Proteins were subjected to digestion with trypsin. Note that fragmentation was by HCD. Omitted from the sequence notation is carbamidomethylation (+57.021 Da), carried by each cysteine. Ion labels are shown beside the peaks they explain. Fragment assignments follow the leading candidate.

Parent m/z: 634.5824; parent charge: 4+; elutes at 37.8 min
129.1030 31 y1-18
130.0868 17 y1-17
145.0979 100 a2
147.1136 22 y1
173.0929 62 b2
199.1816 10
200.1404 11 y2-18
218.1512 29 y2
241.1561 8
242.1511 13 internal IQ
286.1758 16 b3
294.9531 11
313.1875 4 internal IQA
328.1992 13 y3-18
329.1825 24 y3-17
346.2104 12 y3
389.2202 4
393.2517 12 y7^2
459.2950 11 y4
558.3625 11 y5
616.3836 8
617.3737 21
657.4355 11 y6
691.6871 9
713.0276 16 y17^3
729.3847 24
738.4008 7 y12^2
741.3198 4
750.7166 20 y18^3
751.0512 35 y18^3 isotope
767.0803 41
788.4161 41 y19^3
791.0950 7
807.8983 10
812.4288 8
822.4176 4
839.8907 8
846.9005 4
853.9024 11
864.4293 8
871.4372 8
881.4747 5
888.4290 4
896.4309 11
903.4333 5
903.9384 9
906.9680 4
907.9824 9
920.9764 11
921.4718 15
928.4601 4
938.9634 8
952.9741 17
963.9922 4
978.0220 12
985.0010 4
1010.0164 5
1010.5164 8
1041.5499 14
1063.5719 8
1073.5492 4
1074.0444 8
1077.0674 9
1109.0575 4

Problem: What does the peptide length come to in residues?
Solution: 21 residues in total.

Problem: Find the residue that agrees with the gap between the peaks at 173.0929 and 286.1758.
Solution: The gap is 113.0829, which matches leucine or isoleucine (L/I), residue mass 113.0841.

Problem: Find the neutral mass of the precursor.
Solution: 2534.300 Da. Working: subtract the proton mass 1.00728 from the m/z, then multiply by 4.

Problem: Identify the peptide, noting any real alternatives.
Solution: TALLNM(ox)DRENREQYQVVIQAK
Match confidence: confident, 99%

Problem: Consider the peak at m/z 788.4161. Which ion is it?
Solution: The peak at m/z 788.4161 comes from y19^3, that is, the last 19 residues (LLNMDRENREQYQVVIQAK), charge 3+.